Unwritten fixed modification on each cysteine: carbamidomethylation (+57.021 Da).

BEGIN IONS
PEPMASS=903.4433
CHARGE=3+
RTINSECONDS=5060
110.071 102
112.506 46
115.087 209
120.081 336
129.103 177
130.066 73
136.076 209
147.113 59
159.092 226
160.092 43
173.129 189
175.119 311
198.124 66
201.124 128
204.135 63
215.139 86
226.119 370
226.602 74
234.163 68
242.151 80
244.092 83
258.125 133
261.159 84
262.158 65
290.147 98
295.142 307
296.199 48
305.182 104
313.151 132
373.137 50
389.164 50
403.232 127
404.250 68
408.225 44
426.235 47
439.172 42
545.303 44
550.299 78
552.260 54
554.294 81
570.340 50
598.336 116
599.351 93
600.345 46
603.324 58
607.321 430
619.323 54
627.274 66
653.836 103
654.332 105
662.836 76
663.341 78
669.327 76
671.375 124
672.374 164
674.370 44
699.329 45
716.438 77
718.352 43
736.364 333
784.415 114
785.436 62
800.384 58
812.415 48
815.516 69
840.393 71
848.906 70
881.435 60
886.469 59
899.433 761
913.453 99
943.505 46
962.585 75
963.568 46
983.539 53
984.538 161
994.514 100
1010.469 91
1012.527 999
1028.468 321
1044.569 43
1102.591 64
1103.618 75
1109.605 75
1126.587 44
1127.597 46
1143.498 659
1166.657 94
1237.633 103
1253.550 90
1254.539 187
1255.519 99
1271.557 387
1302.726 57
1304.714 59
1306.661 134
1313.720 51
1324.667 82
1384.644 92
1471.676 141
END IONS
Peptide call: VTLFHWDLPQSLQDEYEGFLDR
Est. probability: 99%
Mods: none; Error: +6.0 ppm; Matched intensity: 67%; Backbone bonds with an ion: 15 of 21; Precursor neutral mass: 2707.308 Da
Explained peaks: 175.119 y1, 290.147 y2, 403.232 y3, 550.299 y4, 607.321 y5, 736.364 y6, 1028.468 y8, 1143.498 y9, 1271.557 y10, 1384.644 y11, 1471.676 y12, 201.124 b2, 598.336 b5, 784.415 b6, 1012.527 b8, 1237.633 b10, 619.323 b10++, 1324.667 b11, 662.836 b11++, 718.352 y6-H2O, 1010.469 y8-H2O, 1253.550 y10-H2O, 1254.539 y10-NH3, 627.274 y10-H2O++, 296.199 b3-H2O, 881.435 b7-H2O, 994.514 b8-H2O, 1306.661 b11-H2O, 653.836 b11-H2O++, 654.332 b11-NH3++, 173.129 a2, 570.340 a5, 984.538 a8, 198.124 int PQ-CO, 215.139 int TL, 226.119 int PQ, 242.151 int LQ, 244.092 int QD, 261.159 int LF, 295.142 int PQS-H2O, 313.151 int PQS, 373.137 int QDE, 426.235 int LPQS, 439.172 int HWD, 552.260 int HWDL, 554.294 int PQSLQ, 669.327 int PQSLQD, 110.071 imm(H), 120.081 imm(F), 136.076 imm(Y), 159.092 imm(W), 663.341 b11++ isotope

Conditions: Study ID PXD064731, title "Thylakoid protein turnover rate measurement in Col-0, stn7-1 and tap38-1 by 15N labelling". Source species: Arabidopsis thaliana. The protease here was trypsin. The mass spectrometer used was Orbitrap Exploris 240, with HCD as the fragmentation method.